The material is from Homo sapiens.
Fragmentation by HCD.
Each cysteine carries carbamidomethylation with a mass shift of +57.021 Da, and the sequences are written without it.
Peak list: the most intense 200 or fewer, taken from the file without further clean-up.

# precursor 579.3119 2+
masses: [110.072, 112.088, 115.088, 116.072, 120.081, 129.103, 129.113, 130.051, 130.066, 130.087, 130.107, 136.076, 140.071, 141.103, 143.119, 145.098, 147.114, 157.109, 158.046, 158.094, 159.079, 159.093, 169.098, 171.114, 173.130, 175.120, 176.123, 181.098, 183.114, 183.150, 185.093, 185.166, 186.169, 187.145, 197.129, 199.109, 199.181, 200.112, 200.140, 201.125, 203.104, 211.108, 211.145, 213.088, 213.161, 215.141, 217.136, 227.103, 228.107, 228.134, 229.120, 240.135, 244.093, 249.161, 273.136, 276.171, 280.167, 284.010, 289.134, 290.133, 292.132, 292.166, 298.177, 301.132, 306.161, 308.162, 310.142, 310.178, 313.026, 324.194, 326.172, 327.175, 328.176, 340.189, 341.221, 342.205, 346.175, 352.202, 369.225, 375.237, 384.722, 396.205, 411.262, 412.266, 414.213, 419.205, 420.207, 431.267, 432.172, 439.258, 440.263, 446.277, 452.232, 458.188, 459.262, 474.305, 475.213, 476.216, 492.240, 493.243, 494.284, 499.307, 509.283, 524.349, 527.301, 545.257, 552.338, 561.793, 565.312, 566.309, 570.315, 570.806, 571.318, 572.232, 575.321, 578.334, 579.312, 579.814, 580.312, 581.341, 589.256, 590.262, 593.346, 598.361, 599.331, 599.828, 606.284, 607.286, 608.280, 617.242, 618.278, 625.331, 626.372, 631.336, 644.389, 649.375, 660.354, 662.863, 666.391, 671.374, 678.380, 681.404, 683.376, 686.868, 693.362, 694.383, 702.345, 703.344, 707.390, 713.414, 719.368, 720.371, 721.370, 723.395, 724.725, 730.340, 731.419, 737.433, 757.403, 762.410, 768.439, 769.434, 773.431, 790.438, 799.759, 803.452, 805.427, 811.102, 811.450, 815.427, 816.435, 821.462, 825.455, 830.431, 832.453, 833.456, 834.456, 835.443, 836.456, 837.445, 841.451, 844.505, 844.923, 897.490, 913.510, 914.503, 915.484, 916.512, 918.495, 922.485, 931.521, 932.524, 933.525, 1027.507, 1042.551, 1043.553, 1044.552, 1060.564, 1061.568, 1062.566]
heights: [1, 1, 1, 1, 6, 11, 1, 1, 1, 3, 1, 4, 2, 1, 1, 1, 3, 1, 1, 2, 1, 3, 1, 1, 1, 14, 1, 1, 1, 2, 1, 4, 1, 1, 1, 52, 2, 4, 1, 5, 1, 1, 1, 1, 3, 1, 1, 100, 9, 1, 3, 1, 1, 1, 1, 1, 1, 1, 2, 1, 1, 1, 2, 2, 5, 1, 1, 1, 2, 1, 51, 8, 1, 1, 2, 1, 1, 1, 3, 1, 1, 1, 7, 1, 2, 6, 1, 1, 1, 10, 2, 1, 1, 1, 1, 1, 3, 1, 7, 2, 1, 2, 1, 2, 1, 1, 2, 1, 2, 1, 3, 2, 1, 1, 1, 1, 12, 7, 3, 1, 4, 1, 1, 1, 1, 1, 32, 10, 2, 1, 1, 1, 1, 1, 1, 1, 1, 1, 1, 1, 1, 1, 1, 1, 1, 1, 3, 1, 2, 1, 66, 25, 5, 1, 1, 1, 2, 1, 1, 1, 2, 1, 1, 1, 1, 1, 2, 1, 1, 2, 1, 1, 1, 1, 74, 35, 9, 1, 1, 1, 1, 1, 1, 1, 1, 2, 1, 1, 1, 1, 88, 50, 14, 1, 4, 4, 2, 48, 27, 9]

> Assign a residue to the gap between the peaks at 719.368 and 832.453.
It works out to 113.085, which fits leucine or isoleucine (L/I) (residue mass 113.084).

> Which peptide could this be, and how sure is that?
PEVILNWMR
ID confidence: 0.99

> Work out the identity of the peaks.
112.088 is immonium R-17; 129.113 is immonium R; 157.109 is y1-18; 158.094 is y1-17; 159.093 is immonium W; 175.120 is y1; 176.123 is y1 isotope; 185.166 is int(VI-28); 186.169 is int(VI-28) isotope; 199.109 is a2; 200.112 is a2 isotope; 200.140 is int(LN-28); 201.125 is int(EV-28); 211.108 is int(EV-18); 213.161 is int(VI); 227.103 is b2; 228.107 is b2 isotope; 228.134 is int(LN); 229.120 is int(EV); 273.136 is int(NW-28); 289.134 is y2-17; 298.177 is a3; 301.132 is int(NW); 306.161 is y2; 308.162 is b3-18; 324.194 is int(EVI-18); 326.172 is b3; 327.175 is b3 isotope; 328.176 is b3 2nd isotope; 341.221 is int(ILN); 342.205 is int(EVI); 411.262 is a4; 412.266 is a4 isotope; 414.213 is int(LNW); 432.172 is int(NWM); 439.258 is b4; 440.263 is b4 isotope; 475.213 is y3-17; 476.216 is y3-17 isotope; 492.240 is y3; 493.243 is y3 isotope; 524.349 is a5; 527.301 is int(ILNW); 545.257 is int(LNWM); 552.338 is b5; 579.312 is parent^2+; 579.814 is parent^2+ isotope; 580.312 is parent^2+ 2nd isotope; 589.256 is y4-17; 590.262 is y4-17 isotope; 606.284 is y4; 607.286 is y4 isotope; 666.391 is b6; 702.345 is y5-17; 703.344 is y5-17 isotope; 719.368 is y5; 720.371 is y5 isotope; 721.370 is y5 2nd isotope; 815.427 is y6-17; 816.435 is y6-17 isotope; 832.453 is y6; 833.456 is y6 isotope; 834.456 is y6 2nd isotope; 835.443 is b7-17; 914.503 is y7-17; 931.521 is y7; 932.524 is y7 isotope; 933.525 is y7 2nd isotope; 1042.551 is y8-18; 1043.553 is y8-18 isotope; 1044.552 is y8-18 2nd isotope; 1060.564 is y8; 1061.568 is y8 isotope; 1062.566 is y8 2nd isotope

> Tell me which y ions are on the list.
y1, y2, y3, y4, y5, y6, y7 and y8.

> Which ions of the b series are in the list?
b2, b3, b4, b5 and b6.

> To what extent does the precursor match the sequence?
The error is +2.5 ppm, given a calculated m/z of 579.3104.